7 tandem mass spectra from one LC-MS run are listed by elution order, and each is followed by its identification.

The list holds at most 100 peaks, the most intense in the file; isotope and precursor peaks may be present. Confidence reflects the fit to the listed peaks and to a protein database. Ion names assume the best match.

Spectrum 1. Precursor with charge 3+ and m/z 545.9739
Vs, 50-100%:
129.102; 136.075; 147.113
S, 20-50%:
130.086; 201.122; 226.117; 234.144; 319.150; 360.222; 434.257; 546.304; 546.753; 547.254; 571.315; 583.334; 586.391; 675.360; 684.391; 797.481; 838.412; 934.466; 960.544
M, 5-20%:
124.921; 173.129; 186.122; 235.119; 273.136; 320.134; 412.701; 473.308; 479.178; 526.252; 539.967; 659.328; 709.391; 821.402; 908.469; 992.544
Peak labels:
y1-H2O: 129.102
y1-NH3: 130.086
Y immonium: 136.075
y1: 147.113
internal-TV-CO: 173.129
internal-TV: 201.122
internal-PGA: 226.117
y2: 234.144
internal-HP: 235.119
b3-H2O: 319.150
b3-NH3: 320.134
y4: 434.257
parent-NH3+++: 539.967
y5: 571.315
b7: 675.360
y6: 684.391
y13-H2O++: 709.391
y7: 797.481
b8: 838.412
b9-NH3: 934.466
y8: 960.544
Proposed sequence: QAHPGAIYLLHTVSK as its M+1 isotope, probability 0.99
PTMs: none
Elemental formula: C75H119N21O20
Backbone bonds with an ion: 7 of 14
From protein: Exported N-acetylmuramic acid deacetylase (BATR1942_01595, A0ABN3Z9E0)
Organism: Bacillus atrophaeus
Neutral mass: 1634.900 Da (M+1 peak)

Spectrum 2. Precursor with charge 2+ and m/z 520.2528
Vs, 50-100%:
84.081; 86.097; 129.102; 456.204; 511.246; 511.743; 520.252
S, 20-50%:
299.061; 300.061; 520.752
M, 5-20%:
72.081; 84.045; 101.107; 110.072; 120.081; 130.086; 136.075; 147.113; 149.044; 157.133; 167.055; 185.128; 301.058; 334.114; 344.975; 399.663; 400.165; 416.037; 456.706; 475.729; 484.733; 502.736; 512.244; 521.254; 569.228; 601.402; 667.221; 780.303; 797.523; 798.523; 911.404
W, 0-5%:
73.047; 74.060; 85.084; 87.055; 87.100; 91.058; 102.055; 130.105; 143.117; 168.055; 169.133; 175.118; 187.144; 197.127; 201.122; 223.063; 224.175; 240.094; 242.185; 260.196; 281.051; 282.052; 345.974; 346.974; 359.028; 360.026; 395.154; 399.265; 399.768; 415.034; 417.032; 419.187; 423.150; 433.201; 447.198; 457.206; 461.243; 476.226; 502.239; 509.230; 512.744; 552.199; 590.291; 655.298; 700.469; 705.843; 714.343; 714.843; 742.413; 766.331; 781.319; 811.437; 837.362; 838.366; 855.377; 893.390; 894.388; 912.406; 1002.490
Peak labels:
E-H2O immonium: 84.045
K-NH3 immonium: 84.081
K-NH3 immonium isotope: 85.084
L/I immonium: 86.097
L/I immonium isotope: 87.100
K immonium: 101.107
E immonium: 102.055
y1-H2O: 129.102
y1-NH3: 130.086
y1-H2O isotope: 130.105
y1: 147.113
a2: 157.133
b2: 185.128
y2-H2O: 242.185
y2: 260.196
y7-H2O++: 419.187
b4: 423.150
y8-H2O++: 475.729
y8++: 484.733
parent-H2O++: 511.246
parent-H2O++ isotope: 511.743
parent-H2O++ 2nd isotope: 512.244
parent-H2O++ 3rd isotope: 512.744
parent++: 520.252
parent++ isotope: 520.752
parent++ 2nd isotope: 521.254
b5: 552.199
b6: 667.221
y6-H2O: 766.331
b7: 780.303
y7-H2O: 837.362
y7-H2O isotope: 838.366
y7: 855.377
b8: 893.390
b8 isotope: 894.388
Proposed sequence: ALAEEDLLK + a calcium ion in place of two protons (+37.947 Da) (site open), probability 0.90
From protein: Polyribonucleotide nucleotidyltransferase (pnp, A0ABM5LWP3)
Organism: Bacillus atrophaeus
Neutral mass: 1038.491 Da

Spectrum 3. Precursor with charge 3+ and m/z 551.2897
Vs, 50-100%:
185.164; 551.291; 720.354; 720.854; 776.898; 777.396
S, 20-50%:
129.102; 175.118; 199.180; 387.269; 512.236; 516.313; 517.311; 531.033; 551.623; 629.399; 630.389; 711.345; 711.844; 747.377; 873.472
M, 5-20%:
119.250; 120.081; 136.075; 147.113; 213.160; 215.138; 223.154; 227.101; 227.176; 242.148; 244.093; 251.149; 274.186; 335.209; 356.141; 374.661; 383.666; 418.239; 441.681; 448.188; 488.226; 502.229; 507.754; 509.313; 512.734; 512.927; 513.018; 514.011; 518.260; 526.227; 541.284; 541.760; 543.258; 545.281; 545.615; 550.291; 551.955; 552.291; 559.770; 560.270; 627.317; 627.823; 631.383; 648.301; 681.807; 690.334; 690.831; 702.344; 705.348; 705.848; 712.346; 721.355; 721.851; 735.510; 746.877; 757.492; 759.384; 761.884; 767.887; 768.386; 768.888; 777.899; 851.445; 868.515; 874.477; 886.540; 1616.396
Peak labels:
y1: 175.118
a2: 185.164
b2: 213.160
y2: 274.186
y3: 387.269
b9++: 512.236
b9++ isotope: 512.734
y4: 516.313
y8-H2O++: 518.260
parent-H2O+++: 545.281
parent-H2O+++ isotope: 545.615
parent+++: 551.291
parent+++ isotope: 551.623
parent+++ 2nd isotope: 551.955
parent+++ 3rd isotope: 552.291
b10-H2O++: 559.770
b10-NH3++: 560.270
y10++: 627.317
y10++ isotope: 627.823
y5: 629.399
y12-H2O++: 711.345
y12-H2O++ isotope: 711.844
y12-H2O++ 2nd isotope: 712.346
y12++: 720.354
y12++ isotope: 720.854
y12++ 2nd isotope: 721.355
y12++ 3rd isotope: 721.851
y6: 757.492
y13-H2O++: 767.887
y13-NH3++: 768.386
y13-NH3++ isotope: 768.888
y13++: 776.898
y13++ isotope: 777.396
y13++ 2nd isotope: 777.899
y7-H2O: 868.515
y7: 886.540
Proposed sequence: VLGEISEEKLEIVR with a calcium ion in place of two protons (+37.947 Da) (unlocalised), probability 0.90
From protein: GMP synthase [glutamine-hydrolyzing] (guaA, A0ABN3Z535)
Organism: Bacillus atrophaeus
Neutral mass: 1650.847 Da

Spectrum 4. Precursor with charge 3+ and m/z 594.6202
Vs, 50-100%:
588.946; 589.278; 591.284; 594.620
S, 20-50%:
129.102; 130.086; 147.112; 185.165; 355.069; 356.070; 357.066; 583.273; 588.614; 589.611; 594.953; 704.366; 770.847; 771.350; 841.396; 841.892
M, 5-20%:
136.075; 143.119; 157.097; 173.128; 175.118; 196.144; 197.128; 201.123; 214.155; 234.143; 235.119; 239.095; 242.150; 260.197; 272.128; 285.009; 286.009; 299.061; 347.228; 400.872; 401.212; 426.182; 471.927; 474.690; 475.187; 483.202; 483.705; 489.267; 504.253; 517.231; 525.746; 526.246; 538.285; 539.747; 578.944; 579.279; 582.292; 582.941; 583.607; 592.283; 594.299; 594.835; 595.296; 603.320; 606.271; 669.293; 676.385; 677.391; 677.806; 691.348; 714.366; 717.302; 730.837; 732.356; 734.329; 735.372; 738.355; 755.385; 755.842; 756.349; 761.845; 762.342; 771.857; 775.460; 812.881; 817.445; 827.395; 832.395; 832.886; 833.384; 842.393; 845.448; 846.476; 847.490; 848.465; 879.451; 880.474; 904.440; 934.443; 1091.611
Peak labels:
y1: 175.118
a2: 214.155
b2: 242.150
y4: 504.253
parent-H2O+++: 588.614
parent-NH3+++: 588.946
parent-NH3+++ isotope: 589.278
parent-NH3+++ 2nd isotope: 589.611
y5: 591.284
y5 isotope: 592.283
parent+++: 594.620
parent+++ isotope: 594.953
y12-NH3++: 669.293
y12++: 677.806
y6: 704.366
y14-H2O++: 761.845
y14-H2O++ isotope: 762.342
y14++: 770.847
y14++ isotope: 771.350
y14++ 2nd isotope: 771.857
y7: 817.445
y15++: 827.395
Proposed sequence: QLSVGQAENLLSSQNR with a calcium ion in place of two protons (+37.947 Da); the site is not settled, probability 0.90
From protein: Oligoendopeptidase F (BATR1942_14395, A0ABN3ZHZ2)
Organism: Bacillus atrophaeus
Neutral mass: 1780.839 Da

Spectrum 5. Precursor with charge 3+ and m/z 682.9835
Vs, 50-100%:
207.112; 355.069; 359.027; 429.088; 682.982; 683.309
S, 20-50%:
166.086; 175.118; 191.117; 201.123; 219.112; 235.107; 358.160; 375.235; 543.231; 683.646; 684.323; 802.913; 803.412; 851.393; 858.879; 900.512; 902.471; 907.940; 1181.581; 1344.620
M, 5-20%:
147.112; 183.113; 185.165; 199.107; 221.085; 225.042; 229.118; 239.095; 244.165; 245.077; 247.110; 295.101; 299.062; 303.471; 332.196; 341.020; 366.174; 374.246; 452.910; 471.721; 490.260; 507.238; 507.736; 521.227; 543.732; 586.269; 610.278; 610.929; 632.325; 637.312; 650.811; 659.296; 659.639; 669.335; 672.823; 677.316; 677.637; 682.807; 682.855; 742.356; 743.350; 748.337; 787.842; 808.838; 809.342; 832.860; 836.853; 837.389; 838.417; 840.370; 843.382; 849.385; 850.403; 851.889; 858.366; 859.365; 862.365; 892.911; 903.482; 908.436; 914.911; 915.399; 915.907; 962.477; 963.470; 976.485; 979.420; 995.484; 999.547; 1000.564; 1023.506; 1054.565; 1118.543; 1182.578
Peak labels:
y1: 175.118
a2: 191.117
b2: 219.112
b3: 332.196
y3: 375.235
y4: 490.260
y16+++: 610.278
parent-NH3+++: 677.316
parent+++: 682.982
y6: 748.337
y14++: 808.838
y14++ isotope: 809.342
y7: 849.385
y15++: 858.366
y16++: 914.911
y8: 962.477
Proposed sequence: AFIVTNGTQDLTEEDVTR + a potassium ion in place of a proton (+37.956 Da) (site open), probability 0.90
From protein: Acyl-CoA ligase (BATR1942_20805, A0ABM5M4F2)
Organism: Bacillus atrophaeus
Neutral mass: 2045.929 Da

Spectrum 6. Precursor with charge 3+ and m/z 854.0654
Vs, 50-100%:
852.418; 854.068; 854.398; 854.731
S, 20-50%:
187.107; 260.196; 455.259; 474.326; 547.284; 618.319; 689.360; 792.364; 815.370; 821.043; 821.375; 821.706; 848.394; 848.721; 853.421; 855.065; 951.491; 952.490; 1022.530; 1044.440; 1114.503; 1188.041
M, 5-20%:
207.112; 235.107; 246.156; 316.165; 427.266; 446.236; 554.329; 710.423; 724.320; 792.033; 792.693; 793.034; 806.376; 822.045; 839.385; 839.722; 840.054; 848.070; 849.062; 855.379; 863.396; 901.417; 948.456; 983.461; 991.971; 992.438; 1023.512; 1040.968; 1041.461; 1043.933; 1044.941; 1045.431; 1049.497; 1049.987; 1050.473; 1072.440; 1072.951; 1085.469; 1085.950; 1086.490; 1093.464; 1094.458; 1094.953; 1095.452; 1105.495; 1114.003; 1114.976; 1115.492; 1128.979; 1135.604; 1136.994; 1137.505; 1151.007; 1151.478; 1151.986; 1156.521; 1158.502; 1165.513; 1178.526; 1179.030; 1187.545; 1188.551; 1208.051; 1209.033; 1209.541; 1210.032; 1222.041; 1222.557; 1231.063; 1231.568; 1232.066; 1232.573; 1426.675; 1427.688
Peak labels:
b2: 187.107
y2: 260.196
b3-H2O: 316.165
y4: 474.326
y19+++: 792.033
y19+++ isotope: 792.364
y19+++ 2nd isotope: 792.693
y19+++ 3rd isotope: 793.034
y20+++: 821.043
y20+++ isotope: 821.375
y20+++ 2nd isotope: 821.706
y20+++ 3rd isotope: 822.045
parent-H2O+++: 848.070
parent-NH3+++: 848.394
parent-NH3+++ isotope: 848.721
parent-NH3+++ 2nd isotope: 849.062
parent+++: 854.068
parent+++ isotope: 854.398
parent+++ 2nd isotope: 854.731
parent+++ 3rd isotope: 855.065
y14++: 863.396
b8: 948.456
y16-NH3++: 983.461
y16++: 991.971
b17++: 1043.933
b17++ isotope: 1044.440
b17++ 2nd isotope: 1044.941
y17++: 1049.497
b18-H2O++: 1085.469
b18-NH3++: 1085.950
b18++: 1094.458
b18++ isotope: 1094.953
b18++ 2nd isotope: 1095.452
y18-NH3++: 1105.495
y18++: 1114.003
y18++ isotope: 1114.503
b19++: 1151.007
y19-H2O++: 1178.526
y19-H2O++ isotope: 1179.030
y19++: 1187.545
y19++ isotope: 1188.041
y19++ 2nd isotope: 1188.551
y20-H2O++: 1222.041
y20++: 1231.063
y20++ isotope: 1231.568
y20++ 2nd isotope: 1232.066
y20++ 3rd isotope: 1232.573
Proposed sequence: VSFEDEKLVENFTTMYDTILK with a calcium ion in place of two protons (+37.947 Da) (unlocalised), probability 0.90
From protein: Large ribosomal subunit protein uL1 (rplA, A0ABM5M3P5)
Organism: Bacillus atrophaeus
Neutral mass: 2559.174 Da

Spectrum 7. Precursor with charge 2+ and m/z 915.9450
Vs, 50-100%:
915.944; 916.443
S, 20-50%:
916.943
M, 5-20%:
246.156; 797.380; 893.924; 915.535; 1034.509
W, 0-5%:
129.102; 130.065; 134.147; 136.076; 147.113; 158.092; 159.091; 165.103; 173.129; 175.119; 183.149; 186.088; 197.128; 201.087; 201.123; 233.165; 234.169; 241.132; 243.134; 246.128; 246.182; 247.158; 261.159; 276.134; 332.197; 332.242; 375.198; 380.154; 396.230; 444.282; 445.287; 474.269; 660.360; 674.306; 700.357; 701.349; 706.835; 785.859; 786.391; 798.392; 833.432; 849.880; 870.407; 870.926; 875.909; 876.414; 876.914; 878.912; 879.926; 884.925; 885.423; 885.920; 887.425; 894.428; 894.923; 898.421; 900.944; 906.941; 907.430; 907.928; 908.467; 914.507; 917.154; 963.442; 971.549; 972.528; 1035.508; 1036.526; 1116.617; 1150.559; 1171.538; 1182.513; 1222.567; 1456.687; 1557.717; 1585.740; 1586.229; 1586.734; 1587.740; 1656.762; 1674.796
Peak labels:
y1-NH3: 158.092
W immonium: 159.091
y1: 175.119
internal-EA: 201.087
a2: 233.165
a2 isotope: 234.169
y2: 246.156
y2 isotope: 247.158
b2: 261.159
b3: 332.197
y3: 375.198
y4: 474.269
y13++: 706.835
y15++: 785.859
b8: 797.380
parent-H2O++: 906.941
parent-NH3++: 907.430
parent-NH3++ isotope: 907.928
parent++: 915.944
parent++ isotope: 916.443
parent++ 2nd isotope: 916.943
y9: 1034.509
y9 isotope: 1035.508
b12: 1171.538
b14: 1456.687
b15: 1585.740
b15 isotope: 1586.734
b15 2nd isotope: 1587.740
b16: 1656.762
Proposed sequence: FLASGIADAMATWVEAR, carrying a sodium ion in place of a proton (+21.982 Da) at an undetermined site, probability 0.90
From protein: Glycerol dehydrogenase (gldA, A0ABM5LTC0)
Organism: Bacillus atrophaeus
Neutral mass: 1829.875 Da

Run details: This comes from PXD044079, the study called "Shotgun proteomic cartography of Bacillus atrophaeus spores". Origin (species): Bacillus atrophaeus ATCC 9372. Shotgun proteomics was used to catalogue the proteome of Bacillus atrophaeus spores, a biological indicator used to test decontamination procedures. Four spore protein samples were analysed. Proteins were proteolysed with trypsin. Instrument: Q Exactive HF.